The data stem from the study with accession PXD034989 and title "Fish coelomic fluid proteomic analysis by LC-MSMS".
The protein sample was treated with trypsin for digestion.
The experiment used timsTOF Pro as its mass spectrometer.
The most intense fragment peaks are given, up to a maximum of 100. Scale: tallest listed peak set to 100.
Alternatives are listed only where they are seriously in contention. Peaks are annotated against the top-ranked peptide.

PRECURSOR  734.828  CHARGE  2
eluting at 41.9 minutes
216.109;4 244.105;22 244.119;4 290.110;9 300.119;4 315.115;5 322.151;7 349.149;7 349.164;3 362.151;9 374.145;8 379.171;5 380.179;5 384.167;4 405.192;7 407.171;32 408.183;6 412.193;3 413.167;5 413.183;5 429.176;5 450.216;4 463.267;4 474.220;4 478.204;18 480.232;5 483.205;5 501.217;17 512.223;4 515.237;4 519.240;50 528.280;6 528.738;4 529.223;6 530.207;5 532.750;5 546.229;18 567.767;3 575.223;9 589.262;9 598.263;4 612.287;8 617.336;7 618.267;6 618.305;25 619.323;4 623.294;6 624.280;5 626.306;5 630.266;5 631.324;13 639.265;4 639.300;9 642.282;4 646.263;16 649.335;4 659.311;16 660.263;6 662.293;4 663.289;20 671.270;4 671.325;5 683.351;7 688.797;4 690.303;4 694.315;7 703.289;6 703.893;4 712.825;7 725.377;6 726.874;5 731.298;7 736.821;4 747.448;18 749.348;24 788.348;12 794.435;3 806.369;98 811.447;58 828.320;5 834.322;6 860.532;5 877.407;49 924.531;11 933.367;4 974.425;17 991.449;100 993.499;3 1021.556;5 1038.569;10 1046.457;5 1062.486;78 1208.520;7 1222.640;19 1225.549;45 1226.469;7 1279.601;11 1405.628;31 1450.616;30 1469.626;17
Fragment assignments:
405.192: y3+
519.240: y4+
618.305: y5+
749.348: y6+
806.369: y7+
877.407: y8+
991.449: y9+
1062.486: y10+
1225.549: y11+
244.105: b2+
407.171: b3+
478.204: b4+
663.289: b6+
974.425: y9-NH3+
1208.520: y11-NH3+
575.223: b5-NH3+
646.263: b6-NH3+
834.322: b8-NH3+
1046.457: b10-H2O+
216.109: a2+
379.171: a3+
349.149: internal YAN
What it could be: {"GWYANAGMVNEEK": 0.99}
Elemental formula: C64H93N17O21S; Explained intensity: 51%; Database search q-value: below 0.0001; Precursor neutral mass: 1467.641 Da